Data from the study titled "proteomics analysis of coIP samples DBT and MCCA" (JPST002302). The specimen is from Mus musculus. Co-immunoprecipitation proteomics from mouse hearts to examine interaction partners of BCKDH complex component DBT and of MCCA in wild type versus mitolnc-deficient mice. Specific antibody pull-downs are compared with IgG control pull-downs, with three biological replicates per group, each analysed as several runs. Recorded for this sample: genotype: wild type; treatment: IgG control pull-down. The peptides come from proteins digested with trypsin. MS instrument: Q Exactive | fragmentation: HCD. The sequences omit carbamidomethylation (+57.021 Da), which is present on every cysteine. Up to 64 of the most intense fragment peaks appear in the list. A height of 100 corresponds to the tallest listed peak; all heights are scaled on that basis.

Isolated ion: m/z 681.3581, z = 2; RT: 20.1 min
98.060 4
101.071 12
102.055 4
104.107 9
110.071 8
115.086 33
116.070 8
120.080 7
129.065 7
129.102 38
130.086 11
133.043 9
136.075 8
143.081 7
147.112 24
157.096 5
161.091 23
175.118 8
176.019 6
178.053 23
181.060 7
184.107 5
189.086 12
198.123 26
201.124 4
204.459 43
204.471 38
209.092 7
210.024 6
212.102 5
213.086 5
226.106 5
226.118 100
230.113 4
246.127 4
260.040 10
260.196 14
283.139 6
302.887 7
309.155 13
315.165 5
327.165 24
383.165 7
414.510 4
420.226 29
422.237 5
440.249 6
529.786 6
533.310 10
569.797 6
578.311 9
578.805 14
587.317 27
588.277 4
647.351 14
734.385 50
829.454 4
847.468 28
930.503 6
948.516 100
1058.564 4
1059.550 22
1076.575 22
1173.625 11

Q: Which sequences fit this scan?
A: TSPQTLSNLCLK
Confidence: secure

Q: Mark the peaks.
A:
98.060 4 n/a
101.071 12 immonium Q
102.055 4 n/a
104.107 9 n/a
110.071 8 n/a
115.086 33 n/a
116.070 8 n/a
120.080 7 n/a
129.065 7 n/a
129.102 38 y1-18
130.086 11 y1-17
133.043 9 immonium C(cam)
136.075 8 n/a
143.081 7 n/a
147.112 24 y1
157.096 5 n/a
161.091 23 a2
175.118 8 n/a
176.019 6 n/a
178.053 23 n/a
181.060 7 n/a
184.107 5 n/a
189.086 12 b2
198.123 26 int PQ-28
201.124 4 int LS
204.459 43 n/a
204.471 38 n/a
209.092 7 n/a
210.024 6 n/a
212.102 5 int QT-18
213.086 5 n/a
226.106 5 n/a
226.118 100 int PQ
230.113 4 int QT
246.127 4 n/a
260.040 10 n/a
260.196 14 y2
283.139 6 n/a
302.887 7 n/a
309.155 13 int PQT-18
315.165 5 int LSN
327.165 24 int PQT
383.165 7 n/a
414.510 4 n/a
420.226 29 y3
422.237 5 n/a
440.249 6 int PQTL
529.786 6 y9-18^2
533.310 10 y4
569.797 6 n/a
578.311 9 y10-18^2
578.805 14 y10-17^2
587.317 27 y10^2
588.277 4 n/a
647.351 14 y5
734.385 50 y6
829.454 4 y7-18
847.468 28 y7
930.503 6 y8-18
948.516 100 y8
1058.564 4 y9-18
1059.550 22 y9-17
1076.575 22 y9
1173.625 11 y10

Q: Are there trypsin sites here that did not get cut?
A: None.

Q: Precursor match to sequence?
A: The calculated value is m/z 681.3583, and the resulting error is -0.3 ppm.

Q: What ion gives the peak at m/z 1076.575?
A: Peak at m/z 1076.575, assigned y9: the last 9 residues (QTLSNLCLK), charge 1+.